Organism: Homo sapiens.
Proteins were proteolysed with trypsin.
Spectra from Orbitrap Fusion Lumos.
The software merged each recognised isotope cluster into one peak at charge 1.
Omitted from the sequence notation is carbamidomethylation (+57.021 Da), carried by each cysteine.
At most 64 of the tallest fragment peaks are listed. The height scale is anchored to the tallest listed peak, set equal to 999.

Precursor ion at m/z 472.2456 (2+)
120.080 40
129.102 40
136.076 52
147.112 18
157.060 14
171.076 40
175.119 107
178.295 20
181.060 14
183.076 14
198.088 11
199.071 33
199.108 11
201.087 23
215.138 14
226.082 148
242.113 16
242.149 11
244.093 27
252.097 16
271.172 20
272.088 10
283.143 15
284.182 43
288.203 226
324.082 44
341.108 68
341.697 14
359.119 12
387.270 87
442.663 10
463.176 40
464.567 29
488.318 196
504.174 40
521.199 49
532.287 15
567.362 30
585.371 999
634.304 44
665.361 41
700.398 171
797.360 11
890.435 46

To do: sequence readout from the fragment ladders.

Taking the precursor at m/z 472.2456 with its charge of 2+, we get a neutral mass of 942.477 Da.

y ladder, starting at 19.018 for water plus a proton, read from the C-terminus:
y1 175.119: +156.101 = R
y2 288.203: +113.084 = L/I
y3 387.270: +99.067 = V
y4 488.318: +101.048 = T
y5 585.371: +97.053 = P
y6 700.398: +115.027 = D
From the last y ion to the whole peptide (MH+): 243.09 = perhaps D + Q, or E + N, or G + W (order unknown)

The b series is read from the N-terminus and starts from a proton (1.007):
b2 244.093: +243.086 = perhaps D + Q, or E + N, or G + W (order unknown)
b3 359.119: +115.026 = D

Reading, N- to C-terminus: [243.086 Da]DPTVLR (unresolved stretches are given as masses). Each L may be isoleucine.

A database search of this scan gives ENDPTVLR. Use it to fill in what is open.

EN weighs 243.086, for the gap of 243.086.
Whole peptide: calculated 942.477 Da, measured 942.477.

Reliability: 99%
Interpreted peaks: 585.371 [y5], 288.203 [y2], 488.318 [y4], 700.398 [y6], 226.082 [b2-H2O], 175.119 [y1], 387.270 [y3], 341.108 [b3-H2O], 284.182 [y5-H2O++], 567.362 [y5-H2O], 244.093 [b2], 341.697 [y6-H2O++], 359.119 [b3], 199.108 [int PT]